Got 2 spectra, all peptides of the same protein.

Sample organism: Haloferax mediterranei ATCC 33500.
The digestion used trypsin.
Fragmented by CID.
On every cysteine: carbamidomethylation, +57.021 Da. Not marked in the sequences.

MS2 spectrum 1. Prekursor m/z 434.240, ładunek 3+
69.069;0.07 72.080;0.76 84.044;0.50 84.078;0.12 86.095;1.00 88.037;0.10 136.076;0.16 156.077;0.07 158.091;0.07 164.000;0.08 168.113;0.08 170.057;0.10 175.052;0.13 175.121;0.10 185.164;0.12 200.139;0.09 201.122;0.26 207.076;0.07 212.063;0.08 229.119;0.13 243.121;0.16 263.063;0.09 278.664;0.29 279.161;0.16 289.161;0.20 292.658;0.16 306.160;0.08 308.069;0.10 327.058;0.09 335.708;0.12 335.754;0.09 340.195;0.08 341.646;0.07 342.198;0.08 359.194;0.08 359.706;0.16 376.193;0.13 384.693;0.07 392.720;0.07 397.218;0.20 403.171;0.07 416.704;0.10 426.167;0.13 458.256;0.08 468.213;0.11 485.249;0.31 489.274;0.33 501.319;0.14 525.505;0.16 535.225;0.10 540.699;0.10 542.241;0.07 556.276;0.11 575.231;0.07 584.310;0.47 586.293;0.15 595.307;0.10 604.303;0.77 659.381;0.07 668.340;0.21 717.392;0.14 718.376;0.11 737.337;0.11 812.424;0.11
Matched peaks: 175.121: y1 +R, 289.161: y2 +N, 376.193: y3 +S, 489.274: y4 +L, 604.303: y5 +D, 717.392: y6 +I, 359.194: y6^2, 485.249: b4, 584.310: b5 +V, 292.658: b5^2, 812.424: b7 +ID, 158.091: y1-NH3, 586.293: y5-H2O, 468.213: b4-NH3, 340.195: b6-H2O^2, 201.122: int(LS), 229.119: int(EV), 72.080: immonium V, 84.044: immonium E-H2O, 86.095: immonium L/I
Matches:
#1 ARQEVIDLSNR 90%

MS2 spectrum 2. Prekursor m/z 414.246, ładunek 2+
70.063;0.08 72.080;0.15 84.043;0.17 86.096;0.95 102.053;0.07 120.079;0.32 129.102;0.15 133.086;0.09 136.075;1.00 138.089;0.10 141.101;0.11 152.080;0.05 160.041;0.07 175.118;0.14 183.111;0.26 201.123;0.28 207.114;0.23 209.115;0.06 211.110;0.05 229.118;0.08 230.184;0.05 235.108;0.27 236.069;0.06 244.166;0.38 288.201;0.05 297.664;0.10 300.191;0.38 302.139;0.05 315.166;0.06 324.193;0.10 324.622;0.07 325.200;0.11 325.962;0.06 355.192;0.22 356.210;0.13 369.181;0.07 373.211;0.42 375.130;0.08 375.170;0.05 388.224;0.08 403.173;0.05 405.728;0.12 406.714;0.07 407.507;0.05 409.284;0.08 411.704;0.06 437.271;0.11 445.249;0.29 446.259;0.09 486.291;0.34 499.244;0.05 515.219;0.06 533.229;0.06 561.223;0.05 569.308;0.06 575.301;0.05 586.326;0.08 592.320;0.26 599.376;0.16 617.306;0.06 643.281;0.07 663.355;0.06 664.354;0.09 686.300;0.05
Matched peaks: 244.166: y2 +PK, 373.211: y3 +E, 486.291: y4 +L, 599.376: y5 +L, 300.191: y5^2, 229.118: b2 +EV, 129.102: y1-H2O, 211.110: b2-H2O, 324.193: b3-H2O, 437.271: b4-H2O, 102.053: a1, 201.123: a2, 72.080: immonium V, 84.043: immonium E-H2O, 86.096: immonium L/I
Matches:
#1 EVLLEPK 95%

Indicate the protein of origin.
ABC transporter ATP-binding protein (rbsA, I3R4M4).

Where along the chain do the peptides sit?
ARQEVIDLSNR (119-129), EVLLEPK (242-248).

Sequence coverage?
Of the 519 residues in the protein, the peptides cover 18, or 3%.